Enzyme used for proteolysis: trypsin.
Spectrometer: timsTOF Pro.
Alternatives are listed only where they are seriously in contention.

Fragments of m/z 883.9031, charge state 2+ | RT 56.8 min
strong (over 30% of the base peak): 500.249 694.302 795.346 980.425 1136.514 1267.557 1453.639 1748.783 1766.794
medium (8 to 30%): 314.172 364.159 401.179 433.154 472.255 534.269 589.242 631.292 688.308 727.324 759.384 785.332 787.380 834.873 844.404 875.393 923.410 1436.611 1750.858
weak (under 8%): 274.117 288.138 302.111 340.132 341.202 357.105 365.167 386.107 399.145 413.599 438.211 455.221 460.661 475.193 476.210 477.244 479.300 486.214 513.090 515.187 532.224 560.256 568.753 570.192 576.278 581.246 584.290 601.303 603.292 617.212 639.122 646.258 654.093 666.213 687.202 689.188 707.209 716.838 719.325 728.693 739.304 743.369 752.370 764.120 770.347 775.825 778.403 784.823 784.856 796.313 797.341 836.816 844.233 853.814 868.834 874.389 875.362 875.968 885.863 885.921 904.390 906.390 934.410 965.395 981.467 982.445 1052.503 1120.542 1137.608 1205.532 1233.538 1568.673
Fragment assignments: y3 +C(cam)GK at 364.159, y4 +L at 477.244, y5 +G at 534.269, y6 +C(cam) at 694.302, y7 +T at 795.346, y8 +Q at 923.410, y9 +G at 980.425, y10 +R at 1136.514, y11 +M at 1267.557, y12 +W at 1453.639, y12++ at 727.324, y13 +D at 1568.673, y13++ at 784.856, b3 +VVD at 314.172, b4 +W at 500.249, b5 +M at 631.292, b6 +R at 787.380, b7 +G at 844.404, b10 +QTC(cam) at 1233.538, y8-NH3 at 906.390, y10-NH3++ at 560.256, y12-NH3 at 1436.611, y13-H2O++ at 775.825, a4 at 472.255, a5 at 603.292, precursor-NH3++ at 875.393, int DW-CO at 274.117, int DW at 302.111, int VDW at 401.179, int DWM at 433.154, int VDWM at 532.224
Likeliest peptide: VVDWMRGQTC(cam)GLC(cam)GK
ID confidence: 90%
Mass error: -8.2 ppm; Measured neutral mass: 1765.792 Da